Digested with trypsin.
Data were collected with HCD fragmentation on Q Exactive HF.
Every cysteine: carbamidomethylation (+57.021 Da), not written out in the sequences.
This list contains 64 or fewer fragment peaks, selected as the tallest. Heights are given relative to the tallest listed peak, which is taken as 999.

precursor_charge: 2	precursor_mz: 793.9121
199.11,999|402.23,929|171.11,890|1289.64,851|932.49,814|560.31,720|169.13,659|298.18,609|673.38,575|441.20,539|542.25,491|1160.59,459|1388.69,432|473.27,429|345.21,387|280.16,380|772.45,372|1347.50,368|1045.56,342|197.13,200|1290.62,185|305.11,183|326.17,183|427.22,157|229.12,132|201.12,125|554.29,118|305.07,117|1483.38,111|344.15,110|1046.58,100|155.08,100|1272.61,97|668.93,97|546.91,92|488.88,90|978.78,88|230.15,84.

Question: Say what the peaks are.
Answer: int GP (155.08) | int PV-CO (169.13) | a2 (171.11) | int PV (197.13) | b2 (199.11) | int IS (201.12) | int VE (229.12) | y2-H2O (230.15) | b3-H2O (280.16) | b3 (298.18) | int PVE (326.17) | int VED (344.15) | y3 (345.21) | y4 (402.23) | b4 (427.22) | int PVED (441.20) | y5 (473.27) | b5 (542.25) | y6 (560.31) | y7 (673.38) | y8 (772.45) | y9 (932.49) | y10 (1045.56) | y11 (1160.59) | y12-NH3 (1272.61) | y12 (1289.64) | y13 (1388.69)

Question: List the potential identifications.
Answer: TPVEDICVISAGPTK
Assignment confidence: 0.99

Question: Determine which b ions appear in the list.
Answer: b2, b3, b4 and b5.

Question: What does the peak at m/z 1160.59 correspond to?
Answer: m/z 1160.59 is labelled y11, which refers to the last 11 residues (DICVISAGPTK), charge 1+.

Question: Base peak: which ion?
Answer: The ion at m/z 199.11 is b2, corresponding to the first 2 residues (TP), charge 1+.